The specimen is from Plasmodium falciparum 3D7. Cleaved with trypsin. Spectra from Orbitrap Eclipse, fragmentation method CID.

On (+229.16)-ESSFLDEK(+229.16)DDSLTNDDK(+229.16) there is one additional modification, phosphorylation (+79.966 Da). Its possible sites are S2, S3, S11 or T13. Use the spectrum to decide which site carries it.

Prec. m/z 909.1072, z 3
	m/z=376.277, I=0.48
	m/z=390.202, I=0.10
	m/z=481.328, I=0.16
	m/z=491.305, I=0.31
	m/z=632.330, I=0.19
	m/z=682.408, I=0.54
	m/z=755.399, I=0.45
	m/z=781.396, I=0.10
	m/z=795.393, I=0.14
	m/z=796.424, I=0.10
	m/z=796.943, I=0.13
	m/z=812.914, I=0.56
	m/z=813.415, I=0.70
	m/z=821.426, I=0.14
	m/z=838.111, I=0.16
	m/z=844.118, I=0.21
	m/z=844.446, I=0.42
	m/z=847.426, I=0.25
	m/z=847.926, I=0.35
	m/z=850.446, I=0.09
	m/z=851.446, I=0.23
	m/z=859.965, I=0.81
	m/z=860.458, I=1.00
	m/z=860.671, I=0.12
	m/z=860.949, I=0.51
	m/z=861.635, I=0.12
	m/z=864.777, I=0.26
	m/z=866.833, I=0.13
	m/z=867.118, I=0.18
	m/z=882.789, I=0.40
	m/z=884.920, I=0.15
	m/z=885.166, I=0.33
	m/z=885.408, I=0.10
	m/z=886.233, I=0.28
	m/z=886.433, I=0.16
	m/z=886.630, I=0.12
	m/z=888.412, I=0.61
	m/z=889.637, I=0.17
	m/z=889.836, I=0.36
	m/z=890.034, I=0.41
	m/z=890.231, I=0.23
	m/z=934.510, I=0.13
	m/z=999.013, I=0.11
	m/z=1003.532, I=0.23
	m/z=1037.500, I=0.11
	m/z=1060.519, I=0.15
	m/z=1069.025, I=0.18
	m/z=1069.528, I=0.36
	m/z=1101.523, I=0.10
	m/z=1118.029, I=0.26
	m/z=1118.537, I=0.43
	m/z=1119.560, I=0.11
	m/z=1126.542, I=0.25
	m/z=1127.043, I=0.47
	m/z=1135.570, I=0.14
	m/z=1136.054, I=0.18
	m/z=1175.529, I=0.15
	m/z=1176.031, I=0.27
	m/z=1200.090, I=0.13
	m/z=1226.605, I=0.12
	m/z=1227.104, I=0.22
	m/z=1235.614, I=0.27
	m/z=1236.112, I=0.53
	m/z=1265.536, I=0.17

Take y5 at 821.426 and y6 at 934.510: this evidence fits S11 and not T13. When tested against b9^2+ at 755.399, b10^2+ at 812.914 and b7 at 1037.500, the placement at S11 holds and the placement at S3 does not. For b9^2+ at 755.399, b10^2+ at 812.914 and b7 at 1037.500, S11 gives a match and placement on S2 gives none. The peptide is (+229.16)-ESSFLDEK(+229.16)DDS(+79.97)LTNDDK(+229.16), with the modification on S11.

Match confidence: very strong, 98%
Ions assigned: 376.277 [y1], 491.305 [y2], 755.399 [b9^2+], 812.914 [b10^2+], 813.415 [b10^2+ M+1], 821.426 [y5], 847.426 [b11-H3PO4^2+], 847.926 [b11-H3PO4^2+ M+1], 934.510 [y6], 1003.532 [y7-H3PO4], 1037.500 [b7], 1069.025 [b15-H3PO4^2+], 1069.528 [b15-H3PO4^2+ M+1], 1126.542 [b16-H3PO4^2+], 1127.043 [b16-H3PO4^2+ M+1], 1175.529 [b16^2+], 1176.031 [b16^2+ M+1]